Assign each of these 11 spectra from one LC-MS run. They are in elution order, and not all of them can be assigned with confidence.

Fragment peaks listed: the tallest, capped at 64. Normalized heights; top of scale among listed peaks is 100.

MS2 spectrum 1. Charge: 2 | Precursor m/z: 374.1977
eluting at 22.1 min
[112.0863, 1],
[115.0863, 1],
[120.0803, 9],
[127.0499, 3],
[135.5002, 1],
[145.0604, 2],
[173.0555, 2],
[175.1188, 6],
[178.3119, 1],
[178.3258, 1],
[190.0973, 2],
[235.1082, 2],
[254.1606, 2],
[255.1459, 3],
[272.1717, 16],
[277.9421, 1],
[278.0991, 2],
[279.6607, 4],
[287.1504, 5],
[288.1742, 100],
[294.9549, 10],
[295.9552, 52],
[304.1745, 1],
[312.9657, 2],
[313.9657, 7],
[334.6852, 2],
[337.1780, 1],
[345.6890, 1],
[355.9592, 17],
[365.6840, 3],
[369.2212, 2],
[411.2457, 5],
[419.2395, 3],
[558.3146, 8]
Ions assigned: no assignments
Ranked matches: unknown

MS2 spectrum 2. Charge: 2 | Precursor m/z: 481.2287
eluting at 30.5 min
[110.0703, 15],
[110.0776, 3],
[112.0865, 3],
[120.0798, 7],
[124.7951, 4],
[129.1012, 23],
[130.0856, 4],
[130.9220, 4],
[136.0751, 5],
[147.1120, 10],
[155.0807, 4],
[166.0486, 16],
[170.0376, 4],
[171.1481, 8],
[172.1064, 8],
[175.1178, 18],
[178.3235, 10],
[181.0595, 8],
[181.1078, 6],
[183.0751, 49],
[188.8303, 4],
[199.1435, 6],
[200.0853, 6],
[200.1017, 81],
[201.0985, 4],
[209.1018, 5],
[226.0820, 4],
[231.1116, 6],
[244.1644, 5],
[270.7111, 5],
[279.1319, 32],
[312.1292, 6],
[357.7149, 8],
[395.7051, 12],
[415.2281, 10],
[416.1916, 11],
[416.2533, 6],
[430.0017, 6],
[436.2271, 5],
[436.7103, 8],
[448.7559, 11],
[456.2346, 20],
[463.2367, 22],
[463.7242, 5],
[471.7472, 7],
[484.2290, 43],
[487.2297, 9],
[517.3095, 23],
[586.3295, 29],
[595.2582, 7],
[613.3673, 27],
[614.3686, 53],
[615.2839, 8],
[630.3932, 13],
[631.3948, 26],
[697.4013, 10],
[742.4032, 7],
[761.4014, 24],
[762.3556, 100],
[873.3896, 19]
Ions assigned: no assignments
Ranked matches: none found

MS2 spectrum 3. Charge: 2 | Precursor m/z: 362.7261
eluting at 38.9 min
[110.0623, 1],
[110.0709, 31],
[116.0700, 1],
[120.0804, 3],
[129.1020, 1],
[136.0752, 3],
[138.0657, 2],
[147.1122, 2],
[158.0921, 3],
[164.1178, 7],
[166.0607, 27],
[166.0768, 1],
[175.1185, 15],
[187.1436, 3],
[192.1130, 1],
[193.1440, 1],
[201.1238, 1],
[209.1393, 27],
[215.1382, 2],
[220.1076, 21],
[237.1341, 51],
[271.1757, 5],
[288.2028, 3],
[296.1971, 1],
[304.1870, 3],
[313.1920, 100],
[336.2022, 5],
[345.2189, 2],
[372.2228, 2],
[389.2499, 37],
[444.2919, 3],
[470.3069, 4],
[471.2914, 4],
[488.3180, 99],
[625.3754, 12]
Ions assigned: no assignments
Ranked matches: unknown

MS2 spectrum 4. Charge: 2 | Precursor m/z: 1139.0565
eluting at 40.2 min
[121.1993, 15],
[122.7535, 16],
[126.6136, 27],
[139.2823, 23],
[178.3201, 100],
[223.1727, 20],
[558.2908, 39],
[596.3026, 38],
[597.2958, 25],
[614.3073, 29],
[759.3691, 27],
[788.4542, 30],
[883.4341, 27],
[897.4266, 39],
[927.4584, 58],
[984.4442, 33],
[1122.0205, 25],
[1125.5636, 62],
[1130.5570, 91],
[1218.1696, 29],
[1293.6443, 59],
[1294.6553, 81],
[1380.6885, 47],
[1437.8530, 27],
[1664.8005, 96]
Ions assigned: no assignments
Ranked matches: no confident match

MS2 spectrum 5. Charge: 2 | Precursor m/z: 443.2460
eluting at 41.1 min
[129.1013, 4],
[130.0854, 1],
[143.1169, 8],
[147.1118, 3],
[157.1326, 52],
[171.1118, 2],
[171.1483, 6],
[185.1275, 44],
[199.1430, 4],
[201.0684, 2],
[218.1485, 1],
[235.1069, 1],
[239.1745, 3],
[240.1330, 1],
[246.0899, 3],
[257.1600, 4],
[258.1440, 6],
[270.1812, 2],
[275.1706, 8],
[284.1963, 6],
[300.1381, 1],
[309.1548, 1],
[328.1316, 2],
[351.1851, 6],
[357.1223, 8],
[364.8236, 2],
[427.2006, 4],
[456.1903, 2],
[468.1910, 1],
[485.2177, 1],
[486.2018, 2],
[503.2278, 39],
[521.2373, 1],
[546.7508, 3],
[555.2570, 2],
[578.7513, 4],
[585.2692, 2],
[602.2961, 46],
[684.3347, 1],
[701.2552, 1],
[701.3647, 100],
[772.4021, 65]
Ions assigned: 701.36 -> y5 | 772.40 -> y6 | 157.13 -> a2 | 602.30 -> y4 | 185.13 -> b2 | 503.23 -> y3 | 357.12 -> internal-C[Nethylmaleimide]Q | 275.17 -> y2 | 143.12 -> internal-AV-CO | 351.19 -> y5++ | 258.14 -> y2-NH3 | 171.15 -> internal-VV-CO | 284.20 -> b3 | 129.10 -> y1-H2O | 257.16 -> y2-H2O | 427.20 -> internal-VVC[Nethylmaleimide] | 199.14 -> internal-VV | 147.11 -> y1 | 328.13 -> internal-VC[Nethylmaleimide] | 486.20 -> y3-NH3 | 456.19 -> internal-VC[Nethylmaleimide]Q | 171.11 -> internal-AV | 270.18 -> internal-AVV | 555.26 -> internal-VVC[Nethylmaleimide]Q | 585.27 -> y4-NH3 | 684.33 -> y5-NH3 | 130.09 -> y1-NH3 | 485.22 -> y3-H2O | 300.14 -> internal-VC[Nethylmaleimide]-CO
Ranked matches:
#1 LAVVC[Nethylmaleimide]QK | probable
PTMs: N-ethylmaleimide on C5 | Monoisotopic mass: 884.4790 Da | Error: -1.7 ppm

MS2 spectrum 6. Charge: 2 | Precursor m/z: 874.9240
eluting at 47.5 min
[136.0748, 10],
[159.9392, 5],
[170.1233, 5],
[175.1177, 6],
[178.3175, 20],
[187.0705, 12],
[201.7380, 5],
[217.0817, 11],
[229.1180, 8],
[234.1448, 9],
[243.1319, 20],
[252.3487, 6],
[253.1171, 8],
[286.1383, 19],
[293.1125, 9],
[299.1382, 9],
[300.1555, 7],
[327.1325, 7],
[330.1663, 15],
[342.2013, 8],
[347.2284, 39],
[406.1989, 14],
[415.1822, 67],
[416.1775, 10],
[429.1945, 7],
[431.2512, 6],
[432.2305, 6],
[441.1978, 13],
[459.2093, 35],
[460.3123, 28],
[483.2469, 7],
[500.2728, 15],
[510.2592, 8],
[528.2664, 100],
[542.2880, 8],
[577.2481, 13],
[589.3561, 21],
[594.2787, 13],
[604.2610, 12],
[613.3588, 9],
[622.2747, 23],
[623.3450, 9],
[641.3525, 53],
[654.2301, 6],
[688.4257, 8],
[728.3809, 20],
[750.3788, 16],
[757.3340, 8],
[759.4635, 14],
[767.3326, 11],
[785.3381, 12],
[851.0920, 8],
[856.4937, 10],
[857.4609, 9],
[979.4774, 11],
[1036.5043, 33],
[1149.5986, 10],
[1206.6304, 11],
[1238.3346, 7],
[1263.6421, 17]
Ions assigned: 1036.50 -> y10 | 1263.64 -> y13 | 750.38 -> y6 | 979.48 -> y9 | 1206.63 -> y12 | 136.07 -> imm. Y | 1149.60 -> y11 | 175.12 -> y1
Ranked matches:
#1 LGGEEGGLGGTAPSVYER | probable
PTMs: none | Monoisotopic mass: 1747.8377 Da | Error: -2.4 ppm

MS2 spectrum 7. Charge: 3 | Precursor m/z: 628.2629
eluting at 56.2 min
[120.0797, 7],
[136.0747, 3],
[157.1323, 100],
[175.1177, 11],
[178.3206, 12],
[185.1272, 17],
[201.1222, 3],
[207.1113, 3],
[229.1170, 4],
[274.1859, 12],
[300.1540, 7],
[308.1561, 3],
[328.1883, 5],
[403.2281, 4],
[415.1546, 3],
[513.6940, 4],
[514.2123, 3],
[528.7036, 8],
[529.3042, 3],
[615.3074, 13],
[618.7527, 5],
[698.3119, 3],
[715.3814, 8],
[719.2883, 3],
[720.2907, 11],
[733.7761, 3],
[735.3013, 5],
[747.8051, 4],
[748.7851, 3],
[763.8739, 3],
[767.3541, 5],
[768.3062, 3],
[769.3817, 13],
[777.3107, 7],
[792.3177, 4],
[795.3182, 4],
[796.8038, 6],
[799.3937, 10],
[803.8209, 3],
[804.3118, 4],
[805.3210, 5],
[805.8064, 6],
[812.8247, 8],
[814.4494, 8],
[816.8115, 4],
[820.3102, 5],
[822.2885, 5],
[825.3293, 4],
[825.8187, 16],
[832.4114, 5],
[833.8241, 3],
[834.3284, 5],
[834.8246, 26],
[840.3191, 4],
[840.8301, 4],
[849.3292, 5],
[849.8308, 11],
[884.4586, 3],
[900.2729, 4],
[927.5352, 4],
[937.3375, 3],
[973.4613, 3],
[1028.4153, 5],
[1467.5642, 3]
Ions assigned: no assignments
Ranked matches: unidentified

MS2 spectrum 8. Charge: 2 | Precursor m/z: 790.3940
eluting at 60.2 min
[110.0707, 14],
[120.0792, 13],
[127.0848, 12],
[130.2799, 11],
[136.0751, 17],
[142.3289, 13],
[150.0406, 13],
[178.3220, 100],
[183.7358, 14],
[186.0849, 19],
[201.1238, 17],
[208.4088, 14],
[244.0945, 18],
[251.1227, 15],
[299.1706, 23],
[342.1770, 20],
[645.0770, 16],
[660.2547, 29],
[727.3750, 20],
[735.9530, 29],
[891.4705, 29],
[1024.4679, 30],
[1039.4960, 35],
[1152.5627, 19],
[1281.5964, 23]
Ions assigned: 1039.50 -> y9 | 1281.60 -> y11 | 299.17 -> b4 | 1152.56 -> y10 | 120.08 -> imm. F
Ranked matches:
#1 GAAVELKTEEEGSFL | uncertain

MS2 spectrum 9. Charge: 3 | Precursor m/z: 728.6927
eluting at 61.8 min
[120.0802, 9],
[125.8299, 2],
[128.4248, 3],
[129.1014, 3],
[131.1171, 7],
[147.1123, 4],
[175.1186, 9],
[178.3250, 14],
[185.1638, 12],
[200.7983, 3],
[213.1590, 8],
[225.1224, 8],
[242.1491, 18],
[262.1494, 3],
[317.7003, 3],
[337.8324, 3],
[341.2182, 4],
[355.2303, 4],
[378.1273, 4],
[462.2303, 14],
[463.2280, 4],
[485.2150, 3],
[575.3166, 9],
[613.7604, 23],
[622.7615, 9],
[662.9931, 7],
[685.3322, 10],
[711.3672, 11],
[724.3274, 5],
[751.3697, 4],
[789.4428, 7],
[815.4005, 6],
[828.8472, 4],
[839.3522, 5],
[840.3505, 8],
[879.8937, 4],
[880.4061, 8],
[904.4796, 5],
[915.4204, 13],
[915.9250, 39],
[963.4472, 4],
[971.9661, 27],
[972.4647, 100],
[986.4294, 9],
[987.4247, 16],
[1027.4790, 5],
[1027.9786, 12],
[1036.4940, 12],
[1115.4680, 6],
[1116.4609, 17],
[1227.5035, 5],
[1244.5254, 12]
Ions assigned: no assignments
Ranked matches: not identified

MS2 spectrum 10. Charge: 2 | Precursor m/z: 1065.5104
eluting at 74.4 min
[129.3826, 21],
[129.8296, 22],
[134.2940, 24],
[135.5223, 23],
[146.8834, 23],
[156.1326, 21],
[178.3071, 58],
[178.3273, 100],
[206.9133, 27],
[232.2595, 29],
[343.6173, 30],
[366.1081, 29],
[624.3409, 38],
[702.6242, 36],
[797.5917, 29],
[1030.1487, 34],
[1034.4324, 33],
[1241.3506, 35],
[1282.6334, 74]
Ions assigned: no assignments
Ranked matches: not identified

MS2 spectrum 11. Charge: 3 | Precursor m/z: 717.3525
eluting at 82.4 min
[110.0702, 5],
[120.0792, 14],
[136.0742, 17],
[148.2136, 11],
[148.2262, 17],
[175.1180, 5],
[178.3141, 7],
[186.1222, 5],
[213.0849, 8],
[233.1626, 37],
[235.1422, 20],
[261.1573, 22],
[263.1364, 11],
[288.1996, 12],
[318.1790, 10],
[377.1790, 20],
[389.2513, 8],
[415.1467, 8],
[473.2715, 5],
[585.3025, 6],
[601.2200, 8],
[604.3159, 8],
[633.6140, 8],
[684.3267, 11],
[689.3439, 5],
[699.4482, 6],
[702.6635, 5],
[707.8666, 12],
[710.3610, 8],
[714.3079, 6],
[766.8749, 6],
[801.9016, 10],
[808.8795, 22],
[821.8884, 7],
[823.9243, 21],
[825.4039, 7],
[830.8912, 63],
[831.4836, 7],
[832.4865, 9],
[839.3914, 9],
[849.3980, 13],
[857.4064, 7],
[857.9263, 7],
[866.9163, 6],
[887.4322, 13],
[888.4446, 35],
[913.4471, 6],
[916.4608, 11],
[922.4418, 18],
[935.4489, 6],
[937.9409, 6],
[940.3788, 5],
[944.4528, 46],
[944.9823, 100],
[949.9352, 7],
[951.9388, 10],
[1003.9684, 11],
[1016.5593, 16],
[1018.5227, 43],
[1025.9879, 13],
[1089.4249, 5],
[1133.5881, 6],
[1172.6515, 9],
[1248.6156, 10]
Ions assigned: no assignments
Ranked matches: no confident match

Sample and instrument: Species listed for the study: Yarrowia lipolytica and Rhodotorula toruloides. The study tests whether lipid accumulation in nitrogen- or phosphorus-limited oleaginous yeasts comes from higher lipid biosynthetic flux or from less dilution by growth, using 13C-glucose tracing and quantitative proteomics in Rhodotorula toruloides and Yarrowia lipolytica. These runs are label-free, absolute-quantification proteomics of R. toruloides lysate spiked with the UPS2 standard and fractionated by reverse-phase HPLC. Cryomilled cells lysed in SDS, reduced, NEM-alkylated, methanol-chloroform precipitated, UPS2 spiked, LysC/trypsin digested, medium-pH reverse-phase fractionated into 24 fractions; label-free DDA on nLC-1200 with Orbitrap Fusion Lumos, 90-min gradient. Experimental condition: strain: IFO0880; material: cells; method: label-free data-dependent acquisition, Orbitrap Fusion Lumos. The proteins underwent trypsin digestion. Precursor fragmentation: HCD.